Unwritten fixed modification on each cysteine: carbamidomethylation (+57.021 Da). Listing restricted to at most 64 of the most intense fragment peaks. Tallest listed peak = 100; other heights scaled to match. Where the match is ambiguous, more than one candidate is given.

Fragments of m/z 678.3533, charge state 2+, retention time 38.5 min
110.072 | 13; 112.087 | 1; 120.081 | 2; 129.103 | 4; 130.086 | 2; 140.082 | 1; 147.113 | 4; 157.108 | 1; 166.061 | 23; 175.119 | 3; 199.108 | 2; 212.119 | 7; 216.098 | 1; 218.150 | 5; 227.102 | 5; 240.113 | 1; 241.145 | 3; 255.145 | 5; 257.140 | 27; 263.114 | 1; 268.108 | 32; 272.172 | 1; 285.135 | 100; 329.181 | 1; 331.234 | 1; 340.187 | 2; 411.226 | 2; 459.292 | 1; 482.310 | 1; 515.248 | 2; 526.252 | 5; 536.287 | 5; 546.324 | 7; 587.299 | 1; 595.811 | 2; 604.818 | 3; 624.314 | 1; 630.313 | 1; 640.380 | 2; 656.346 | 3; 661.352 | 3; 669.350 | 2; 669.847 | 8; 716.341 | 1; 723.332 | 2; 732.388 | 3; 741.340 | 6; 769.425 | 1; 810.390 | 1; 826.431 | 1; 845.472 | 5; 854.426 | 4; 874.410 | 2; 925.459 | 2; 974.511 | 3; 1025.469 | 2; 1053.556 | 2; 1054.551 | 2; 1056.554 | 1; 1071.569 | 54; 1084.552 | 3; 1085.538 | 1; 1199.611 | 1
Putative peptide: FHPELADSQIAK
Conf.: near certain
Precursor mass error: +2.9 ppm
Cleavages seen: 11 of 11
Protein match: DUF1013 domain-containing protein (Pden_2258, A1B4A6)
Location: 113-124
Protein's organism: Paracoccus denitrificans
Measured neutral mass: 1354.692 Da
Order taken from the database: none
Assignments: 110.072 (imm(H)); 120.081 (imm(F)); 129.103 (y1-18); 130.086 (y1-17); 147.113 (y1); 199.108 (PE-28 internal); 216.098 (SQ internal); 218.150 (y2); 227.102 (PE internal); 257.140 (a2); 285.135 (b2); 329.181 (SQI internal); 331.234 (y3); 340.187 (PEL internal); 411.226 (PELA internal); 459.292 (y4); 526.252 (PELAD internal); 536.287 (y10^2); 546.324 (y5); 595.811 (y11-18^2); 604.818 (y11^2); 624.314 (b5); 661.352 (y6); 669.350 (parent-18^2); 732.388 (y7); 845.472 (y8); 974.511 (y9); 1025.469 (b9); 1053.556 (y10-18); 1054.551 (y10-17); 1071.569 (y10)

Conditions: Source organism: Paracoccus denitrificans PD1222. Sample details: strain: PD1222; material: cells; time: mid-exponential phase; extract: SDS lysate, tryptic peptides (SP3). Enzymatic digestion was performed using trypsin. Acquisition instrument: Q Exactive.